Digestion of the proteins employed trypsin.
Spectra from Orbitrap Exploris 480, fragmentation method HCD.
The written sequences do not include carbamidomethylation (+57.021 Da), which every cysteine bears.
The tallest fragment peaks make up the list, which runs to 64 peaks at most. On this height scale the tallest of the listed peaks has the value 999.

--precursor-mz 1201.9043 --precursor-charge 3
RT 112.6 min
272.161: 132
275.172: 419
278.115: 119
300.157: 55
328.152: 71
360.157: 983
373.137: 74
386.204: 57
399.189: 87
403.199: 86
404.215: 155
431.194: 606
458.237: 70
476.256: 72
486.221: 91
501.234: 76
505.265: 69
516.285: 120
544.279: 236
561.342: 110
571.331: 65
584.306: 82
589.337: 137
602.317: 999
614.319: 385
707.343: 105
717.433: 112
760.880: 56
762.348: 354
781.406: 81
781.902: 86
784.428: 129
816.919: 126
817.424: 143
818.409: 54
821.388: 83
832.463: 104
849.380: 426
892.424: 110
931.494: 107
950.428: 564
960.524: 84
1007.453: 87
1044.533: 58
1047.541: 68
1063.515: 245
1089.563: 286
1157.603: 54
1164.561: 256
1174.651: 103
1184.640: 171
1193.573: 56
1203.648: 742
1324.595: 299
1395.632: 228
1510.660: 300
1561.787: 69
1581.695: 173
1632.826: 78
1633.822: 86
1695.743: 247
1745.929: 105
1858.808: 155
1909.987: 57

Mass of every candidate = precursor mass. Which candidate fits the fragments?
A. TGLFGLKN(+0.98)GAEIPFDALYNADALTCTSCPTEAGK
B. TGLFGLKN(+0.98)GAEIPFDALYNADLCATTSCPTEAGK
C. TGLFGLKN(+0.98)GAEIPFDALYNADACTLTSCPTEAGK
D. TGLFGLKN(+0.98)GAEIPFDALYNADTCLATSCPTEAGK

C, peptide TGLFGLKN(+0.98)GAEIPFDALYNADACTLTSCPTEAGK.

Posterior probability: 98%
Marked peaks:
- y6+, 602.317
- int. PFD, 360.157
- int. PFDA, 431.194
- y9+, 950.428
- y8+, 849.380
- y3+, 275.172
- y7+, 762.348
- y14+, 1510.660
- y12+, 1324.595
- b11+, 1089.563
- y11+, 1164.561
- y16+, 1695.743
- y10+, 1063.515
- int. PFDAL, 544.279
- y13+, 1395.632
- y15+, 1581.695
- b12-H2O+, 1184.640
- y4+, 404.215
- y17+, 1858.808
- b16++ 13C, 817.424
- b6+, 589.337
- b3+, 272.161
- b16++, 816.919
- int. YN, 278.115
- b7+, 717.433
- a6+, 561.342
- b17+, 1745.929
- int. PFDALY, 707.343
- b8+, 832.463
- int. PTEA, 399.189
- b16+ 13C, 1633.822
- b15++ 13C, 781.902
- b10+, 960.524
- y6-H2O+, 584.306
- b15++, 781.406
- b16+, 1632.826
- int. N(+0.98)GAE, 373.137
- b5+, 476.256
- int. PTE, 328.152
- b5-H2O+, 458.237
- b15+, 1561.787
- y5+, 505.265
- b20++, 1047.541
- b6-H2O+, 571.331
- y4-H2O+, 386.204
- int. DAL, 300.157